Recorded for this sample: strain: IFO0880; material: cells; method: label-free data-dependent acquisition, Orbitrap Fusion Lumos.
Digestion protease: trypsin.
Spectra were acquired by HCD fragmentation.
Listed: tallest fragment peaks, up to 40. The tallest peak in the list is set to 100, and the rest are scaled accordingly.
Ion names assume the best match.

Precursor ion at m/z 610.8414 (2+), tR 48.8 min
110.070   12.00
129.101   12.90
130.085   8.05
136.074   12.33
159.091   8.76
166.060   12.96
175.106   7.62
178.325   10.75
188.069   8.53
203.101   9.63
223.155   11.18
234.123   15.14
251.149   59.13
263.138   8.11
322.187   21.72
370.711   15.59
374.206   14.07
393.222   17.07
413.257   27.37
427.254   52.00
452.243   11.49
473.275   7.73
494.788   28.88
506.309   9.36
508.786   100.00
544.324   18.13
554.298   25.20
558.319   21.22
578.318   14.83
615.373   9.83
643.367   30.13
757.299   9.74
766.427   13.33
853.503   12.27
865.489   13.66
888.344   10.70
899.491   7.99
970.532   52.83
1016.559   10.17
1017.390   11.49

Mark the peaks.
578.318  y5
899.491  y8 +ALH
970.532  y9 +A
554.298  y10++ +H
251.149  b2 +LH
322.187  b3 +A
393.222  b4 +A
506.309  b5 +L
643.367  b6 +H
370.711  b7++ +P
853.503  b8 +L
427.254  b8++
1016.559  b9 +Y
508.786  b9++
558.319  b10++ +V
223.155  a2
615.373  a6
263.138  int. YV
374.206  int. PLY
473.275  int. PLYV
110.070  imm(H)
136.074  imm(Y)

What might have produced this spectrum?
1) LHAALHPLYVS (0.99)

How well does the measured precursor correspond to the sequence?
The mass error is -2.5 ppm, as the calculated m/z is 610.8429.

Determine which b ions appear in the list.
b2, b3, b4, b5, b6, b7, b8, b9 and b10.